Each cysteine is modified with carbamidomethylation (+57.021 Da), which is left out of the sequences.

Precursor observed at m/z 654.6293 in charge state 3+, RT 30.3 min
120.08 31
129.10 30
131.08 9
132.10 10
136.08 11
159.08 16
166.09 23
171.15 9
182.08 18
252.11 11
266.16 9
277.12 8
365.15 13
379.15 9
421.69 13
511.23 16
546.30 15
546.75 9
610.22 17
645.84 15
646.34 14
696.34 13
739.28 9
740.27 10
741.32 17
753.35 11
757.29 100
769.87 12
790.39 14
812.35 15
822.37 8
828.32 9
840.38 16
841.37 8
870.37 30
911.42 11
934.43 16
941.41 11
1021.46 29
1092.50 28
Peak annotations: 182.08 = y1 +Y, 546.30 = y4 +HKV, 934.43 = y8, 1021.46 = y9 +S, 511.23 = y9^2+, 1092.50 = y10 +A, 546.75 = y10^2+, 252.11 = b3 +GGH, 610.22 = b6 +NED, 757.29 = b7 +F, 379.15 = b7^2+, 870.37 = b8 +I, 941.41 = b9 +A, 841.37 = b16^2+, 739.28 = b7-H2O, 740.27 = b7-NH3, 131.08 = internal AS-CO, 159.08 = internal AS, 266.16 = internal HK, 120.08 = immonium F, 136.08 = immonium Y
Peptide call: GGHNEDFIASGSEDHKVY [90%]
Mass error: +5.6 ppm
Share of listed intensity explained: 61%
Backbone bonds with an ion: 9 of 17
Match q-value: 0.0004
Protein match: WD repeat-containing protein 26 (WDR26, Q9H7D7)
Position in protein: 579-596
Observed mass: 1960.866 Da
Order not fixed by the main ion series: G1-H3, N4-D6, G11-D14, H15-K16

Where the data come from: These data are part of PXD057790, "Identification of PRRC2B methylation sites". Biological source: Homo sapiens. Experimental condition: strain: HEK 293T; extract: chymotrypsin digest. Enzyme: chymotrypsin. Data were collected with HCD fragmentation on Q Exactive.